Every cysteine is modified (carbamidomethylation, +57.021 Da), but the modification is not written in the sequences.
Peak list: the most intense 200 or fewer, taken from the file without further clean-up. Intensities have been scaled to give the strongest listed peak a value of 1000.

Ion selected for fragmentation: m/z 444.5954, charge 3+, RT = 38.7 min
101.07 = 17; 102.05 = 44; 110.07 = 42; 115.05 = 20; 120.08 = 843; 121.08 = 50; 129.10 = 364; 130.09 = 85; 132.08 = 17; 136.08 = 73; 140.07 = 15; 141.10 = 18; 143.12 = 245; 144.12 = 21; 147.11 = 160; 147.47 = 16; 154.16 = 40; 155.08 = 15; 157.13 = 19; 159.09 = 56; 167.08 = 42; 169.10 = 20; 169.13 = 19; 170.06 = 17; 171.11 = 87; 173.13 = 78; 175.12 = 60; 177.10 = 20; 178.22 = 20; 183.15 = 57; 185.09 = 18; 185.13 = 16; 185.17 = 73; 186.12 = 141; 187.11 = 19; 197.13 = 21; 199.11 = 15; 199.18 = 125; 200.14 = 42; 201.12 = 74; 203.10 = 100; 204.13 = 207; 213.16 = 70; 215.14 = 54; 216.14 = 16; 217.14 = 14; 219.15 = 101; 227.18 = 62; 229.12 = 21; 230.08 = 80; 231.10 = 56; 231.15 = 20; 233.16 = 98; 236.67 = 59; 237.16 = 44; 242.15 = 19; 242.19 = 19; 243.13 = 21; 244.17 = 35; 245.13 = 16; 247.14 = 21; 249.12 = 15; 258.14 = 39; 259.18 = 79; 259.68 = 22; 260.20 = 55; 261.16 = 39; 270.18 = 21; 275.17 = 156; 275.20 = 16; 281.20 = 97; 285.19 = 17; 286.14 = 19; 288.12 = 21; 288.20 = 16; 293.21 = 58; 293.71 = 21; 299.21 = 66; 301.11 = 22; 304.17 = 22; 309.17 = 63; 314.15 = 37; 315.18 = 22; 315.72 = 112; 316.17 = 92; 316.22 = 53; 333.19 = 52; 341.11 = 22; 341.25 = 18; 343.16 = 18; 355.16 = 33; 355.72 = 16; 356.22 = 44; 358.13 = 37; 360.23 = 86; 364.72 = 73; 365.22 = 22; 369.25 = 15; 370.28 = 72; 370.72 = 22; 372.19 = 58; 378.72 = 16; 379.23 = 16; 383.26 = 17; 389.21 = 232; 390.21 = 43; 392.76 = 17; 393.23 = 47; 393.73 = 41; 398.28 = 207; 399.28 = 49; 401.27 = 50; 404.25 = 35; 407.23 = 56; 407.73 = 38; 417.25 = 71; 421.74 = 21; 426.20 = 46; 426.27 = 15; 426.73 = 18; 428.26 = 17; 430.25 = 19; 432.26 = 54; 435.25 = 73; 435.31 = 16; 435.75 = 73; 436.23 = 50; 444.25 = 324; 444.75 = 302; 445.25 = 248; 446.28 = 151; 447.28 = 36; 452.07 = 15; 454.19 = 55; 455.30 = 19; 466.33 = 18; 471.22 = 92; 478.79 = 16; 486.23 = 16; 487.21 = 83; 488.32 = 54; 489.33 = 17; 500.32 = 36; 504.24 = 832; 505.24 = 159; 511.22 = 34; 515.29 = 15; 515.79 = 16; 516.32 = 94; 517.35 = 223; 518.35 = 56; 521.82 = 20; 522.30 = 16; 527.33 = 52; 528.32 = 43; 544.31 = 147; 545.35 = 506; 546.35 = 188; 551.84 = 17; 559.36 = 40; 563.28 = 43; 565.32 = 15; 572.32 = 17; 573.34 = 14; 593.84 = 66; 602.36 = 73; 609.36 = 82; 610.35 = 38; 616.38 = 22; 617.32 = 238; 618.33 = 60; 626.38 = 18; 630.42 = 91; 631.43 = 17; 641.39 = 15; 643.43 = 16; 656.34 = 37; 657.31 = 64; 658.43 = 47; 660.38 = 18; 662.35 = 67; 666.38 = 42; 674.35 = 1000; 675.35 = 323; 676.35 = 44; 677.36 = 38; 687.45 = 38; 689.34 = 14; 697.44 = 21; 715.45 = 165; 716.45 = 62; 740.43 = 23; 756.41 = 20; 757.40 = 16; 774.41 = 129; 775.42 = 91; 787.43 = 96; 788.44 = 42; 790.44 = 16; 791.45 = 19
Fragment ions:
147.11 → y1 +K
204.13 → y2 +G
275.17 → y3 +A
389.21 → y4 +N
504.24 → y5 +D
617.32 → y6 +L
309.17 → y6^2
674.35 → y7 +G
787.43 → y8 +L
186.12 → b2 +GK
299.21 → b3 +L
398.28 → b4 +V
545.35 → b5 +F
658.43 → b6 +L
715.45 → b7 +G
129.10 → y1-H2O
130.09 → y1-NH3
187.11 → y2-NH3
258.14 → y3-NH3
372.19 → y4-NH3
486.23 → y5-H2O
487.21 → y5-NH3
656.34 → y7-H2O
565.32 → y11-NH3^2
169.10 → b2-NH3
281.20 → b3-H2O
141.10 → b3-H2O^2
527.33 → b5-H2O
528.32 → b5-NH3
697.44 → b7-H2O
370.28 → a4
517.35 → a5
687.45 → a7
666.38 → precursor^2
143.12 → int(LG-CO)
171.11 → int(LG)
185.17 → int(LV-CO)
201.12 → int(LD-CO)
213.16 → int(LV)
219.15 → int(VF-CO)
229.12 → int(LD)
230.08 → int(DN)
233.16 → int(FL-CO)
242.19 → int(KL)
247.14 → int(VF)
261.16 → int(FL)
286.14 → int(GLD)
301.11 → int(DNA)
341.25 → int(KLV)
343.16 → int(LDN)
358.13 → int(DNAG)
360.23 → int(LVF)
417.25 → int(VFLG)
488.32 → int(KLVF)
120.08 → imm F
121.08 → imm F iso1
144.12 → int(LG-CO) iso1
390.21 → y4 iso1
399.28 → b4 iso1
489.33 → int(KLVF) iso1
505.24 → y5 iso1
518.35 → a5 iso1
546.35 → b5 iso1
618.33 → y6 iso1
675.35 → y7 iso1
676.35 → y7 iso2
677.36 → y7 iso3
716.45 → b7 iso1
788.44 → y8 iso1
Assignment: GKLVFLGLDNAGK 0.99
PTMs: none | Elemental formula: C61H102N16O17 | Theoretical neutral mass: 1330.7609 Da | Error: +2.6 ppm | Share of listed intensity explained: 60% | Bonds covered: 11 of 12 | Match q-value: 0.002 | Observed mass: 1330.764 Da | Residues the ladder does not order: G1-K2

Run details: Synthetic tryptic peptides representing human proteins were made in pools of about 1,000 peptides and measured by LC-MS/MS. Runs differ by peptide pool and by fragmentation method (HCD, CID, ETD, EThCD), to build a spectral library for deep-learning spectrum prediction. Recorded for this sample: run type: standard; material: synthetic tryptic peptide pool. The mass spectrometer used was Orbitrap Fusion ETD, with HCD as the fragmentation method. Origin: chemical peptide synthesis.